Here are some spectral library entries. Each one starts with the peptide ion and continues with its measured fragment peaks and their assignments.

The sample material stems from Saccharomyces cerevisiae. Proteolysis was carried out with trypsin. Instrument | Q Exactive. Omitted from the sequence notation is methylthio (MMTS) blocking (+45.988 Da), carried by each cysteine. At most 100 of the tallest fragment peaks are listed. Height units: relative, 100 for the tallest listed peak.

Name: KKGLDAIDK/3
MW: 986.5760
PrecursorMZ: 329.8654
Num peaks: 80
69.07 1
70.03 6
70.07 24
72.08 28
74.06 9 y1²⁺
84.04 1
84.08 100 immonium K-NH3
86.10 59 immonium L/I
88.04 7 immonium D
98.98 7
101.11 3 a1
110.07 7
112.09 2
115.09 2
127.09 2
129.10 52 b2²⁺
130.09 18 y1-NH3
136.07 1
141.07 2
143.12 3
147.11 27 y1
155.08 2
155.12 2
157.13 5
158.09 3
159.08 2
169.06 2
171.11 2
172.11 2
173.13 13
174.99 2
175.12 47
185.13 2
186.09 6
191.64 11
197.16 7
201.12 4
204.65 2
215.11 2
225.10 3
226.12 5
227.16 2
229.12 3
232.14 2
240.15 7
242.20 2
244.13 6 y2-H2O
244.16 3
245.11 5 y2-NH3
246.18 9
249.16 3
254.15 2
258.14 2
262.14 35 y2
269.16 1
271.17 2
276.16 2
284.68 2
297.19 2 b3-NH3
311.18 6
312.16 17
320.71 5
325.19 2
332.21 5
361.21 2
375.22 16 y3
377.19 16
410.27 2 b4-NH3
414.24 2
416.26 26
446.26 13 y4
474.29 3
529.34 21
543.28 2 y5-H2O
561.28 14 y5
571.31 8
588.33 2
596.33 9 b6-NH3
613.36 2 b6
620.31 2
Match confidence: almost certain, 99%

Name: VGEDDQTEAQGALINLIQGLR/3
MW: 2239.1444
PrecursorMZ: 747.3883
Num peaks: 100
159.09 14
171.11 4 GL internal
175.09 3
175.12 18 y1
185.13 6 AL internal
185.16 14
186.09 3 QG internal
187.07 4 GE internal
189.12 8
199.18 9 LI-CO internal
200.10 5 AQ internal
200.14 5 IN-CO internal
213.16 8
218.15 4
227.10 9
227.17 4 LI internal
228.13 12 IN internal
242.15 6 IQ internal
243.11 4
257.12 5 AQG internal
284.12 6
286.14 6 b3
288.20 3 y2
300.15 4
322.15 4
325.15 3
326.17 12
334.15 3
341.22 10 LIN internal
343.16 9
345.22 24 y3
369.21 7
388.25 7
395.19 6
397.21 7
401.16 4 b4
411.22 3
413.24 4
428.25 5
439.26 6
448.26 3
454.19 3
456.25 12
466.26 4
468.24 4
472.20 3
473.20 5
473.28 33 y4
494.26 9
510.30 5
516.19 5 b5
556.72 3
565.73 23
567.28 5
585.29 10
586.37 52 y5
601.25 4
607.34 12
614.35 44
626.24 4 b6-H2O
627.37 6
644.25 7 b6
645.27 4
663.29 7
678.38 8
680.37 3
698.37 8
699.45 27 y6
727.29 5 b7-H2O
745.30 4 b7
777.41 23
795.46 8
796.46 13 y7-NH3
813.49 100 y7
824.46 8
856.33 6 b8-H2O
874.34 11 b8
909.54 10 y8-NH3
926.57 52 y8
927.37 5 b9-H2O
937.54 7
945.37 6 b9
963.49 16
1001.45 3
1018.48 7
1022.62 4 y9-NH3
1039.66 24 y9
1073.43 5 b10
1092.55 6
1110.54 13
1113.43 3 b11-NH3
1130.46 11 b11
1131.44 5
1167.72 17 y11
1183.48 7 b12-H2O
1184.48 7 b12-H2O+i
1191.62 7
1201.49 19 b12
1297.55 3 b13-NH3
1314.57 9 b13
Match confidence: almost certain, 99%

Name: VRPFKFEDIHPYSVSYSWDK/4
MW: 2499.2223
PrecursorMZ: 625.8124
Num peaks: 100
173.13 4
175.12 10
192.05 9
199.18 6
217.08 4
217.13 9
223.11 9
223.16 4
233.13 29
234.13 5
235.11 4
237.07 20
239.15 26 b2-NH3
243.11 6
245.13 4
249.12 5
251.10 7
251.15 14
256.18 18 b2
261.12 13
262.14 19 y2
285.07 49
287.07 5
313.07 31
314.15 8
330.14 7 PYS-H2O internal
332.16 5
348.16 10 PYS internal
356.19 4
366.18 4 DIH internal
373.22 4 PFK internal
374.24 5
379.23 8 b6-H2O²⁺
379.73 4
388.23 10 b6²⁺
389.15 4 SWD internal
412.14 4
413.21 4
427.23 5
442.28 11
448.22 16 y3
472.30 10 a4
495.22 4 EDIH internal
500.30 16 b4
501.26 20 b8-H2O²⁺
510.27 13 b8²⁺
517.32 7
519.28 12
533.61 9
533.94 10
535.25 24 y4
539.95 5
552.81 4
556.29 8
564.29 10
566.81 4 b9²⁺
578.80 13
589.34 11
612.83 4
616.28 8 y10²⁺
621.34 35
628.39 24 b5
635.34 73 b10²⁺
642.29 5
663.36 11
688.42 16
696.87 11
698.31 15 y5
732.39 18
732.89 19
752.37 7
781.92 20
785.34 43 y6
787.34 5
798.87 4 y13²⁺
799.91 5 b13-H2O²⁺
800.41 6 b13-H2O²⁺+i
803.43 6
808.92 5 b13²⁺
812.35 6
849.47 5
853.91 4
854.41 10
856.42 15
884.41 12 y7
892.96 6 b15-H2O²⁺
900.49 100
936.93 4 y15²⁺
937.42 6 y15²⁺+i
953.43 4 y8-H2O
971.44 48 y8
1008.50 5
1014.50 5
1019.53 18 b8
1037.55 31
1132.62 9 b9
1134.50 17 y9
1150.64 6
1231.56 27 y10
1269.67 10 b10
Match confidence: almost certain, 99%